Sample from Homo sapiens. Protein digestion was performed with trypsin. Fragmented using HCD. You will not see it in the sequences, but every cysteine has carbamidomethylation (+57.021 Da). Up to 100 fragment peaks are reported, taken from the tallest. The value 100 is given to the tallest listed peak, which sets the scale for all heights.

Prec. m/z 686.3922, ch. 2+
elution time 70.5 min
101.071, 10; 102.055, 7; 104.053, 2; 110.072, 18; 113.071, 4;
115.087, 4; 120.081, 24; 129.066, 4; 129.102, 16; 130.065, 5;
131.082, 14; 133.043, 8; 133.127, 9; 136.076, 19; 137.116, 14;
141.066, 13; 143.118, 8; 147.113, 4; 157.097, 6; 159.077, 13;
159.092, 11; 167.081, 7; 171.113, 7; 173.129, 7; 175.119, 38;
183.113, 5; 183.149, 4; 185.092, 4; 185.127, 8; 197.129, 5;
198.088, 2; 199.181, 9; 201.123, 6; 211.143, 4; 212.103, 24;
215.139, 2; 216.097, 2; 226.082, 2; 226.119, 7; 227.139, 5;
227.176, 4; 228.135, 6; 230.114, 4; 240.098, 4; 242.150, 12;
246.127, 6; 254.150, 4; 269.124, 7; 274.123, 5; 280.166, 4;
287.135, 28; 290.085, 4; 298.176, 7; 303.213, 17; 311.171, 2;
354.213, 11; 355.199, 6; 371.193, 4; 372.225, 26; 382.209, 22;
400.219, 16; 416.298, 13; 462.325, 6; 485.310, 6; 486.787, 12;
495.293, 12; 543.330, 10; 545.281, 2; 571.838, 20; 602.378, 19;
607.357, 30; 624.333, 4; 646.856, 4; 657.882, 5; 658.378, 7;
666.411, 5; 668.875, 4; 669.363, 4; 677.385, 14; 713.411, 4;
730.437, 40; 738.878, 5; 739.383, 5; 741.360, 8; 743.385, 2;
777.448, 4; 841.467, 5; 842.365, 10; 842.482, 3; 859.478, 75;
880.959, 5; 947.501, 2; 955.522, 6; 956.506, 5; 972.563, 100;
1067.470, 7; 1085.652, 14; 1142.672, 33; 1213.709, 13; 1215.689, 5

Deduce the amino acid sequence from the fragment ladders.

Taking the precursor at m/z 686.3922 with its charge of 2+, we get a neutral mass of 1370.770 Da.

y series, read from the C-terminus, starting from water plus a proton (19.018):
y1 175.119: +156.101 = R
y2 303.213: +128.094 = K
y3 416.298: +113.085 = L/I
y4 602.378: +186.080 = W
y5 730.437: +128.059 = Q
y6 859.478: +129.041 = E
y7 972.563: +113.085 = L/I
y8 1085.652: +113.089 = L/I
y9 1142.672: +57.020 = G
y10 1213.709: +71.037 = A
Difference between MH+ and the last y ion: 158.07 = a gap that may be A + S, or G + T (this step gives no order)

Start at 1.007 (a proton) and follow the b series from the N-terminus:
b2 159.077: +158.070 = a gap that may be A + S, or G + T (this step gives no order)
b3 230.114: +71.037 = A
b4 287.135: +57.021 = G
b5 400.219: +113.084 = L/I

So far the sequence reads [158.070 Da]AGLLEQWLKR, with masses in place of the unread parts. L is written for L/I.

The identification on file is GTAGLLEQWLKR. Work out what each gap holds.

GT accounts for the 158.070 gap (calc. 158.069).
Whole peptide: calculated 1370.767 Da, measured 1370.770.

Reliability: very strong
Assigned peaks:
175.119 y1
303.213 y2
416.298 y3
602.378 y4
730.437 y5
859.478 y6
972.563 y7
486.787 y7 2+
1085.652 y8
543.330 y8 2+
1142.672 y9
571.838 y9 2+
1213.709 y10
607.357 y10 2+
657.882 y11 2+
159.077 b2
230.114 b3
287.135 b4
400.219 b5
713.411 y5-NH3
841.467 y6-H2O
141.066 b2-H2O
212.103 b3-H2O
269.124 b4-H2O
382.209 b5-H2O
495.293 b6-H2O
624.333 b7-H2O
131.082 a2
372.225 a5
677.385 parent-H2O 2+
129.066 internal AG
143.118 internal GL-CO
171.113 internal GL
199.181 internal LL-CO
227.176 internal LL
242.150 internal AGL
371.193 internal LEQ
101.071 Q immonium
102.055 E immonium
159.092 W immonium
658.378 y11 2+ isotope